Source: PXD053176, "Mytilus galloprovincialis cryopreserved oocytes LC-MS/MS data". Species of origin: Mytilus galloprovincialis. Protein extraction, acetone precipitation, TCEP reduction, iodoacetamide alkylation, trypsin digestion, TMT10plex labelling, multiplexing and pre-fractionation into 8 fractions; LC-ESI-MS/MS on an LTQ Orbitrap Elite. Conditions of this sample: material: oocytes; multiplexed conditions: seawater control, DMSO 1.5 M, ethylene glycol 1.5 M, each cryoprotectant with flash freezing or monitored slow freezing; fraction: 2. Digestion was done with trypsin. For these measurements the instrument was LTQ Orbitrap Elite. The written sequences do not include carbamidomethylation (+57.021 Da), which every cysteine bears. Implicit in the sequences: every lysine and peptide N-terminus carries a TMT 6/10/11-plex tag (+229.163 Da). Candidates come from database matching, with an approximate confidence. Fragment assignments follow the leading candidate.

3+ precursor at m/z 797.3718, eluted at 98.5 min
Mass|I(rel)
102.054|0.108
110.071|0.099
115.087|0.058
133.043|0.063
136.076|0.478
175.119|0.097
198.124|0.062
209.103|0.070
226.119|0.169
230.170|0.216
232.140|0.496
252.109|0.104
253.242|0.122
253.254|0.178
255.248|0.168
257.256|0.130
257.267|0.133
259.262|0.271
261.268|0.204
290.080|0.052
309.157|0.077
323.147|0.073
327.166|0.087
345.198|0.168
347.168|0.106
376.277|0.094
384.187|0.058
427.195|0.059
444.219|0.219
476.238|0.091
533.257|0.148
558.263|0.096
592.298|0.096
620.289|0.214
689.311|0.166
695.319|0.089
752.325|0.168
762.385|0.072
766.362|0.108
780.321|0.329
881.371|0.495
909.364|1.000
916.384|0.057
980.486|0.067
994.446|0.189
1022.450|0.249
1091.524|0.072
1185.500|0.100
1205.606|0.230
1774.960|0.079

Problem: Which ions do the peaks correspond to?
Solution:
102.054,imm. E
110.071,imm. H
133.043,imm. C(cam)
136.076,imm. Y
175.119,y1
198.124,int PQ-CO
209.103,int AH
226.119,int PQ
230.170,tag ion
232.140,y2
252.109,int HN
290.080,int CE
309.157,int PQT-H2O
323.147,int AHN
327.166,int PQT
345.198,b1
347.168,y3
427.195,y4-NH3
444.219,y4
476.238,b2
533.257,b3
558.263,y5
592.298,a4
620.289,b4
695.319,y6
752.325,a5
766.362,y7
780.321,b5
881.371,a6
909.364,b6
980.486,y9
1022.450,b7
1091.524,y10-NH3
1185.500,b8
1205.606,y11

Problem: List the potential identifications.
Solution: DMGSCEIYPQTIAHNPN[Deamidated]GR (0.99)

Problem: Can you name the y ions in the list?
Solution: y1, y2, y3, y4, y5, y6, y7, y9 and y11.

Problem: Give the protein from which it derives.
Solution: Beta'-coat protein (MGAL_10B047961, A0A8B6CNW7), residues 347 to 365.

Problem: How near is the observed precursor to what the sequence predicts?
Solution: By calculation the m/z is 797.3737, which means an error of -2.4 ppm.